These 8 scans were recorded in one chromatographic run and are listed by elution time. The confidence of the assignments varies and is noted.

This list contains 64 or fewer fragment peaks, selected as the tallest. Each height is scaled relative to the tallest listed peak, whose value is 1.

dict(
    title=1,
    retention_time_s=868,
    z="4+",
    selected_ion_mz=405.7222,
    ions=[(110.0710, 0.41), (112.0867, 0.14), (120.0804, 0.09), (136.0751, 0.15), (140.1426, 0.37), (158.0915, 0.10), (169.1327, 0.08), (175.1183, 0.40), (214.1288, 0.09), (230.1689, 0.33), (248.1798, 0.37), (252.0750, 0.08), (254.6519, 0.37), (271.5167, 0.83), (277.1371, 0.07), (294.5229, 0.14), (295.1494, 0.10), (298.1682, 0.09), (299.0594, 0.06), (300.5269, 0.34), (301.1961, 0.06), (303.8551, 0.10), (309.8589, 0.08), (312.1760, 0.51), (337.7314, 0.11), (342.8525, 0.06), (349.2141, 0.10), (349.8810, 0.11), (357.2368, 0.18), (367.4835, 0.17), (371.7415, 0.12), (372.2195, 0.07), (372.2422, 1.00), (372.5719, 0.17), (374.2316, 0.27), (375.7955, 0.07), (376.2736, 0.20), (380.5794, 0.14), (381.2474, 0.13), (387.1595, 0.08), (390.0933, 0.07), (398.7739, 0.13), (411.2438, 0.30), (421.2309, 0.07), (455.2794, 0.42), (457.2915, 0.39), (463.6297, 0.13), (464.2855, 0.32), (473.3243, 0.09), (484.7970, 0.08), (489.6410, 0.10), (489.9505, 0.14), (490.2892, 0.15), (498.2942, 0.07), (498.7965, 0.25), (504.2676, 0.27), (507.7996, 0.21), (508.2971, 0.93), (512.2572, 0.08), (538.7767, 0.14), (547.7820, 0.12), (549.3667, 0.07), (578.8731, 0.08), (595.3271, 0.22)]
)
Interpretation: (+229.16)-SK(+229.16)S(+79.97)PSSPVHR
Confidence: likely
Competing matches: (+229.16)-SK(+229.16)SPS(+79.97)SPVHR [long shot]
Protein's organism: Danio rerio | Measured neutral mass: 1618.860 Da
Fragment assignments, taking the likeliest candidate: Imm-H 110.0710, Imm-R-17 112.0867, y1-17 158.0915, y1 175.1183, intact tag 230.1689, y4^2+ 254.6519, y2-17 295.1494, y5^2+ 298.1682, y2 312.1760, b2^2+ 337.7314, b3-98^2+ 372.2422, y3 411.2438, b3^2+ 421.2309, b5-98^2+ 464.2855, y4-18 490.2892, b5-18^2+ 504.2676, b6-98^2+ 507.7996, y4 508.2971, b6-18^2+ 547.7820, y5 595.3271

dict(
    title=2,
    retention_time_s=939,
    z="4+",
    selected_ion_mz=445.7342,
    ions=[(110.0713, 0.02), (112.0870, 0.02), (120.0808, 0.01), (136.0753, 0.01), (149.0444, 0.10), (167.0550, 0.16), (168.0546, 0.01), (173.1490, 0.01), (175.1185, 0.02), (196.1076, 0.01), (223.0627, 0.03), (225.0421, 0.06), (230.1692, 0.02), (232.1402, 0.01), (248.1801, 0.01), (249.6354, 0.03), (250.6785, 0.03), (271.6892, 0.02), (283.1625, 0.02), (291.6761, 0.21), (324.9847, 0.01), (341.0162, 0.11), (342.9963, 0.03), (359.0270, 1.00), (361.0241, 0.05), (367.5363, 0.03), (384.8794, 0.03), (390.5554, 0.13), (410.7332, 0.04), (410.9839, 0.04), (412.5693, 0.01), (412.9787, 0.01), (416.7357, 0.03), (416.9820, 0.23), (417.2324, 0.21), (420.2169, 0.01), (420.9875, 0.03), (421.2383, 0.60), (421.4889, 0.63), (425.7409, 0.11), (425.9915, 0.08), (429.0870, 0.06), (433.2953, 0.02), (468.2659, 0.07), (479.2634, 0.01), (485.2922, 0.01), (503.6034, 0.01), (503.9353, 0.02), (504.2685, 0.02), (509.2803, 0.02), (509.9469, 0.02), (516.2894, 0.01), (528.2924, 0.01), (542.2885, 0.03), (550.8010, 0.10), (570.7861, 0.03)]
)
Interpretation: (+229.16)-RRPGFMGS(+79.97)PPRGR
Confidence: near certain
Mass error: -0.1 ppm | Protein's organism: Danio rerio | Measured neutral mass: 1778.908 Da
Fragment assignments: Imm-R-17 112.0870, Imm-F 120.0808, y1 175.1185, intact tag 230.1692, y2 232.1402, b2^2+ 271.6892, y5-17^2+ 283.1625, y5^2+ 291.6761, y8-98^2+ 420.2169, p-98^4+ 421.2383, p-98^4+ isotope 421.4889, y4-17 468.2659, b6-17^2+ 479.2634, y4 485.2922, b7^2+ 516.2894, b8-98^2+ 550.8010, y11-98^2+ 570.7861

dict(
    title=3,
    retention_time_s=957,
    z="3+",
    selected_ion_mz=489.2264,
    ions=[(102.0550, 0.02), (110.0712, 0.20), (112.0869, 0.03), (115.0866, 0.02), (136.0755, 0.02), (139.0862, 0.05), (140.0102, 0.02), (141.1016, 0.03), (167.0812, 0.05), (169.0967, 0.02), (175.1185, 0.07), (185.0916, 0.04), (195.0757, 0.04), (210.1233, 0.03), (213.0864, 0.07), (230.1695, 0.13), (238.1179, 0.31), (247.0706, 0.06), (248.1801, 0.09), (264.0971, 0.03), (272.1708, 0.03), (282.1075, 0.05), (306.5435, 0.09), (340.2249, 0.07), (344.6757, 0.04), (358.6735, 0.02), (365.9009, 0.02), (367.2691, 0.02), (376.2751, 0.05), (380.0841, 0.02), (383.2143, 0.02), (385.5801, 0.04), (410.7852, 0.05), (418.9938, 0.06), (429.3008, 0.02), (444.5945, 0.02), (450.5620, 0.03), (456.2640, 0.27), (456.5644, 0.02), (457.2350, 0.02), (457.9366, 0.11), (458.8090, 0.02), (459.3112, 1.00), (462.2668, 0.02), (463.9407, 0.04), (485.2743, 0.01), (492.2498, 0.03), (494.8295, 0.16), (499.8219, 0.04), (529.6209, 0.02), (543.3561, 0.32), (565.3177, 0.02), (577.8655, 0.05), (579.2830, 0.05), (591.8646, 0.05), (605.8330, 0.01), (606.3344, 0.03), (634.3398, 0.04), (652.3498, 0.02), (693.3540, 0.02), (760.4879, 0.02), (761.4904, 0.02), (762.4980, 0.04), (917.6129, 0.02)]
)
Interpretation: (+229.16)-MMSHSS(+79.97)LHAR
Confidence: likely
Competing matches: (+229.16)-MMSHS(+79.97)SLHAR [long shot]
Protein's organism: Danio rerio | Measured neutral mass: 1464.657 Da
Fragment assignments, taking the likeliest candidate: Imm-H 110.0712, Imm-R-17 112.0869, y1 175.1185, intact tag 230.1695, b4^2+ 358.6735, y3 383.2143, p-98^3+ 456.5644, b2 492.2498, y5-98 565.3177, b3 579.2830, y6-98 652.3498

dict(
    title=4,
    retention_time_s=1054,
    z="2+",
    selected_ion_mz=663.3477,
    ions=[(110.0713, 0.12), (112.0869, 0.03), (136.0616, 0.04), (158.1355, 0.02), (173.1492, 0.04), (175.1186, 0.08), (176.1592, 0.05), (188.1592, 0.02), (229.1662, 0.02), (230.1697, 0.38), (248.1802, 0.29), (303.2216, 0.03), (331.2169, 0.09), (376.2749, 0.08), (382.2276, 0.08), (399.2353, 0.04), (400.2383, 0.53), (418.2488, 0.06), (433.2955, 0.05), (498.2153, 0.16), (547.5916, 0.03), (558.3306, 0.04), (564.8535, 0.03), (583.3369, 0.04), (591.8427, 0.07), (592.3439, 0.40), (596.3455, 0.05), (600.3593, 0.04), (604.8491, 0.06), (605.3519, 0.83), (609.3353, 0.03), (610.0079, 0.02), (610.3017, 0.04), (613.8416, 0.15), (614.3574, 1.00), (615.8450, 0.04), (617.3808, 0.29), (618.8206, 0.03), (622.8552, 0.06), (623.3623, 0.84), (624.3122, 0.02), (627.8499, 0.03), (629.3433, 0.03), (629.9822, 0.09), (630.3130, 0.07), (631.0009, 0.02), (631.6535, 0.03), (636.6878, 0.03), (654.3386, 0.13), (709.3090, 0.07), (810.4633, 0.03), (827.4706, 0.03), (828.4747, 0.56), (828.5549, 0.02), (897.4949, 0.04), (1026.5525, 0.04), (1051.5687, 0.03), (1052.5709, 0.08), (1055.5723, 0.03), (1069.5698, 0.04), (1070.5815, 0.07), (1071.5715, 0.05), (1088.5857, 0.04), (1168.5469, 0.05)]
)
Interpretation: (+229.16)-TS(+79.97)PNPSGK(+229.16)
Confidence: near certain
Mass error: +1.1 ppm | Protein's organism: Danio rerio | Measured neutral mass: 1324.681 Da
Fragment assignments: intact tag 230.1697, a1 303.2216, b1 331.2169, y1 376.2749, b2-98 400.2383, y2 433.2955, b2 498.2153, y4-17 600.3593, p-98^2+ 614.3574, y4 617.3808, p-18^2+ 654.3386, b4 709.3090, y6-18 810.4633, y6 828.4747, y7-98 897.4949

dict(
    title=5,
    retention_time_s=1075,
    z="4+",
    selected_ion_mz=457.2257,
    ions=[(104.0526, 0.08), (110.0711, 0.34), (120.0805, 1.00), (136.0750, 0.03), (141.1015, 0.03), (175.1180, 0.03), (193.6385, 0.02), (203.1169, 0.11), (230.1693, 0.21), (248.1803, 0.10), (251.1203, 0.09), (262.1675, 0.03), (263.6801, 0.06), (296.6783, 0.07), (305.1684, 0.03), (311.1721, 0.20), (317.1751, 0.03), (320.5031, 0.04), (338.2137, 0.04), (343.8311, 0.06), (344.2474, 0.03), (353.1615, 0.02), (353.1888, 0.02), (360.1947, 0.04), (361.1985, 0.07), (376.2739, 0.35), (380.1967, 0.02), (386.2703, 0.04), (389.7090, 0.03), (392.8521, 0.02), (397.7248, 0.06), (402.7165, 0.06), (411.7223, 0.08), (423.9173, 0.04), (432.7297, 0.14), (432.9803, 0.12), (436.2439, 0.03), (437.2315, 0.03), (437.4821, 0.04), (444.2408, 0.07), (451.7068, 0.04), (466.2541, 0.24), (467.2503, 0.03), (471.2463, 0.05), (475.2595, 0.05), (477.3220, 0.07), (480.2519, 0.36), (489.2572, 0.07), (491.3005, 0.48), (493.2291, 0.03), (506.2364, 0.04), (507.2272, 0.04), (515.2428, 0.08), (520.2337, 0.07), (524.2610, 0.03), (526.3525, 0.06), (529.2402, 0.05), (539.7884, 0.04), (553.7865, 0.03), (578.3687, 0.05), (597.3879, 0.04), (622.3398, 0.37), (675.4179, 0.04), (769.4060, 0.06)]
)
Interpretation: (+229.16)-RHS(+79.97)ETHFMDK(+229.16)
Confidence: near certain
Mass error: -0.6 ppm | Protein's organism: Danio rerio | Measured neutral mass: 1824.874 Da
Fragment assignments: Imm-M 104.0526, Imm-H 110.0711, Imm-F 120.0805, b1^2+ 193.6385, intact tag 230.1693, b2^2+ 262.1675, b3-98^2+ 296.6783, b6^3+ 353.1615, b4-98^2+ 361.1985, y1 376.2739, b1 386.2703, b5-98^2+ 411.7223, p-98^4+ 432.7297, p-98^4+ isotope 432.9803, b5-18^2+ 451.7068, b6-98^2+ 480.2519, y2 491.3005, b6-18^2+ 520.2337, b6^2+ 529.2402, b7-98^2+ 553.7865, y3 622.3398, y4 769.4060

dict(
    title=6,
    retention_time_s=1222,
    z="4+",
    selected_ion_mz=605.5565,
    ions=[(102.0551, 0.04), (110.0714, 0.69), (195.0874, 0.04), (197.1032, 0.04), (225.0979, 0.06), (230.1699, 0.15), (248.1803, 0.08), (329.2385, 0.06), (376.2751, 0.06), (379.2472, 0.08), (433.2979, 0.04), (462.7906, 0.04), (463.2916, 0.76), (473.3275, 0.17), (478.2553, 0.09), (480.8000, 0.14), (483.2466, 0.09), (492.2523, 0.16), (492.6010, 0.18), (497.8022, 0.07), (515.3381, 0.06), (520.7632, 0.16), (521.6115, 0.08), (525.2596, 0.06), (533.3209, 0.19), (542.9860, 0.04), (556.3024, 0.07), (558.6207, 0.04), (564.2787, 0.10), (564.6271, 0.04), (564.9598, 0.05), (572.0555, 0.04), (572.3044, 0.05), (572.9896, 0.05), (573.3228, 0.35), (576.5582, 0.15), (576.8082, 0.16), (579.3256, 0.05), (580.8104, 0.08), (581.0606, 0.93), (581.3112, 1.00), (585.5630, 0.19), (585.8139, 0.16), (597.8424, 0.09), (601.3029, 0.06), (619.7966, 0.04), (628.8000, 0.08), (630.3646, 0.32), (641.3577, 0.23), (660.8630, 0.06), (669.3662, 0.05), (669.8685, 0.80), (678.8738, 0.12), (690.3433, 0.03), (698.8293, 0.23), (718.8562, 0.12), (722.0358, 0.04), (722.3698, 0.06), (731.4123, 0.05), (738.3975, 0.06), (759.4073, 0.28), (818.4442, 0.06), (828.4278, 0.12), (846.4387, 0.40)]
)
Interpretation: (+229.16)-VSVDESHGSEAS(+79.97)PAGARPK(+229.16)
Confidence: near certain
Mass error: +0.9 ppm | Protein's organism: Danio rerio | Measured neutral mass: 2418.197 Da
Fragment assignments: Imm-E 102.0551, Imm-H 110.0714, internal HG 195.0874, internal SH-28 197.1032, internal SH 225.0979, intact tag 230.1699, b1 329.2385, y1 376.2751, y5^2+ 379.2472, y7^2+ 463.2916, y2 473.3275, b7-18^2+ 483.2466, b7^2+ 492.2523, y8-98^2+ 497.8022, b3 515.3381, b8^2+ 520.7632, y13^3+ 525.2596, y9-98^2+ 533.3209, b9^2+ 564.2787, p-98^4+ 581.0606, p-98^4+ isotope 581.3112, y10-98^2+ 597.8424, p-17^4+ 601.3029, b10-18^2+ 619.7966, b10^2+ 628.8000, b4 630.3646, y11-98^2+ 641.3577, y12-98^2+ 669.8685, y11^2+ 690.3433, b12-98^2+ 698.8293, y12^2+ 718.8562, a5 731.4123, y13-98^2+ 738.3975, b5 759.4073, a6 818.4442, b6-18 828.4278, b6 846.4387

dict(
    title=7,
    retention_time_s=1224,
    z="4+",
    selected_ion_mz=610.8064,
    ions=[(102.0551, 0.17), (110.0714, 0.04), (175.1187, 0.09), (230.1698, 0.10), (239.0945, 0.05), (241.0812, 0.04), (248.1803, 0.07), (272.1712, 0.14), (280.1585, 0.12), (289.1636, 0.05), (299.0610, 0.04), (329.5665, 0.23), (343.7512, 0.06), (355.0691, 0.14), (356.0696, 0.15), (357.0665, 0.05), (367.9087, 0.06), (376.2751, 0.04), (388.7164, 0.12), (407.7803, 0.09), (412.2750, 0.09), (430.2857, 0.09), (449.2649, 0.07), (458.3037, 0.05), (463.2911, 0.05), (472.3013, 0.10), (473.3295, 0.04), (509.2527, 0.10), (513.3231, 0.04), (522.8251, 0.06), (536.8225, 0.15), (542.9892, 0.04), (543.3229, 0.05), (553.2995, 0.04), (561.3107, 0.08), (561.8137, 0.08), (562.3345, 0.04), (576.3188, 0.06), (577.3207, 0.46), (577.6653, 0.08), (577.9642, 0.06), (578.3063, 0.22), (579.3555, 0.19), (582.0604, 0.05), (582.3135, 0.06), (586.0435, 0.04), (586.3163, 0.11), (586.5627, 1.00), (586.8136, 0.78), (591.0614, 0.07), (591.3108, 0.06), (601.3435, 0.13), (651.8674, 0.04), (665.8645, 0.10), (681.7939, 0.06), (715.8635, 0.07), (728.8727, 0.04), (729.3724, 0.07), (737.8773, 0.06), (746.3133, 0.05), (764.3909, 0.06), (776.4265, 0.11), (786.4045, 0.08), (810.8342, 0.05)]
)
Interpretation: (+229.16)-LSM(+15.99)PPPPTTTNTT(+79.97)PPHNRR
Confidence: toss-up
Competing matches: (+229.16)-LSM(+15.99)PPPPT(+79.97)TTNTTPPHNRR [long shot]; (+229.16)-LSM(+15.99)PPPPTT(+79.97)TNTTPPHNRR [long shot]; (+229.16)-LSM(+15.99)PPPPTTT(+79.97)NTTPPHNRR [long shot]
Measured neutral mass: 2439.196 Da
Fragment assignments, taking the likeliest candidate: Imm-H 110.0714, y1 175.1187, intact tag 230.1698, y6^2+ 388.7164, b2-18 412.2750, b2 430.2857, b3-64 513.3231, b3 577.3207, p-98^4+ 586.3163, y13-98^2+ 737.8773, y6 776.4265, y14-98^2+ 786.4045

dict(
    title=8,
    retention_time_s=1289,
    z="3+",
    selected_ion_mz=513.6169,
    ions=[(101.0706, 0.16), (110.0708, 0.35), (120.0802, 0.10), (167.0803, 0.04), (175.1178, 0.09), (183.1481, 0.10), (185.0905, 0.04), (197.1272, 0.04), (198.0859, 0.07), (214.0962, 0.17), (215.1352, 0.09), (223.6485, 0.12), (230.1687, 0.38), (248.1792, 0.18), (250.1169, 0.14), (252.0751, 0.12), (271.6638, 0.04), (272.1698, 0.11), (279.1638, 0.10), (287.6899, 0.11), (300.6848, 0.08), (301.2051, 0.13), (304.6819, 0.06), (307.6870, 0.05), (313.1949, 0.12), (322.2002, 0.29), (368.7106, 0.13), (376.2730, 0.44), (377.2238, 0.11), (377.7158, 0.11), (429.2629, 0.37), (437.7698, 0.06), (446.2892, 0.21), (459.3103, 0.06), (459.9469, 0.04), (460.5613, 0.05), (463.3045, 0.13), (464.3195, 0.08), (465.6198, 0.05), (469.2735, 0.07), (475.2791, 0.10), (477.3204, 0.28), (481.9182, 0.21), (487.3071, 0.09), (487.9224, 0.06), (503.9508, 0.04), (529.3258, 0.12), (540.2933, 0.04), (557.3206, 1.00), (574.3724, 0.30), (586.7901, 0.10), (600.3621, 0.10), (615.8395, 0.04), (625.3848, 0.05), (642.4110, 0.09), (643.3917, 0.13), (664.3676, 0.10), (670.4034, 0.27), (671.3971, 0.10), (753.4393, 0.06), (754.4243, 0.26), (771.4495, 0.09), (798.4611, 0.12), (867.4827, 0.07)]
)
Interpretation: (+229.16)-AQQIQS(+79.97)PTK(+229.16)
Confidence: near certain
Mass error: +1.1 ppm | Protein's organism: Danio rerio | Measured neutral mass: 1537.829 Da
Fragment assignments: Imm-Q 101.0706, intact tag 230.1687, y3^2+ 287.6899, b1 301.2051, y4-98^2+ 322.2002, y1 376.2730, b2 429.2629, y2-18 459.3103, y2 477.3204, a3 529.3258, b3-17 540.2933, b3 557.3206, y3 574.3724, a4 642.4110, y4-98 643.3917, b4 670.4034, y5-98 771.4495, b5 798.4611, b6-98 867.4827

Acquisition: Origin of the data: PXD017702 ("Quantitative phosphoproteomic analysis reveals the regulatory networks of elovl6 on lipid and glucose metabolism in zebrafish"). This sample is of Danio rerio origin. Sample conditions: material: liver; extract: IMAC phosphopeptide enrichment; tmt mix: wild type and elovl6 knockout livers. Proteolysis: trypsin. Data were collected with HCD fragmentation on Q Exactive Plus.